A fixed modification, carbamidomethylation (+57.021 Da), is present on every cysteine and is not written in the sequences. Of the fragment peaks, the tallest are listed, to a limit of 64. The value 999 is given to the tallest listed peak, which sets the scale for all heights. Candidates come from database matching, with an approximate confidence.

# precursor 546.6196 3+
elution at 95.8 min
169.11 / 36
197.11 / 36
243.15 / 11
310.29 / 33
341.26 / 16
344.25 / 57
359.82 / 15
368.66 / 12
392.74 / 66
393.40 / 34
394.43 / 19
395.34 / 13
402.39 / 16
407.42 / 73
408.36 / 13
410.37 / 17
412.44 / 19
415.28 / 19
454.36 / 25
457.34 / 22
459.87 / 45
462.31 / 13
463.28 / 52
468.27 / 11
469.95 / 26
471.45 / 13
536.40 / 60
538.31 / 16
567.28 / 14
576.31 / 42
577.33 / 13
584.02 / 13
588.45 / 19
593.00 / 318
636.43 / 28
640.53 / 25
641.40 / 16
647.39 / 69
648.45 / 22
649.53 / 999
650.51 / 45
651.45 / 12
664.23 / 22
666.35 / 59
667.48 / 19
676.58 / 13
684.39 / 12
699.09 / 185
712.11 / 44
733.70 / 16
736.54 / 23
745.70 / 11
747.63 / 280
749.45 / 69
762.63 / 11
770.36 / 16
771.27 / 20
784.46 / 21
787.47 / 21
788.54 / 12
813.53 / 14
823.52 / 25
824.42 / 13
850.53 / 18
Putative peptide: GSPVILDATHALQCR, confident
Elemental formula: C69H116N22O22S
Calculated mass: 1636.8355 Da
Precursor error: +0.9 ppm
Intensity explained: 62%
Backbone bonds with an ion: 9 of 14
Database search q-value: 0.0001
Protein match: 2-dehydro-3-deoxyphosphooctonate aldolase (kdsA, P61653)
Protein positions: 197-211
Measured neutral mass: 1636.837 Da
Ions assigned:
649.53: y11^2
593.00: y10^2
747.63: y13^2
699.09: y12^2
647.39: y5
536.40: y9^2
463.28: y3
576.31: y4
454.36: b5
648.45: y5 13C
784.46: y6
577.33: y4 13C

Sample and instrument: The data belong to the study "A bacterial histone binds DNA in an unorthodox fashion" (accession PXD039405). Conditions of this sample: organism: Bdellovibrio bacteriovorus; material: cells; extract: sucrose gradient top fraction (soluble cytosolic proteins); method: LTQ Orbitrap Velos, CID, 120 min stepped gradient. Proteolysis was carried out with trypsin. The peptide ions were fragmented by CID. MS2 resolution: low (0.5 m/z tolerance).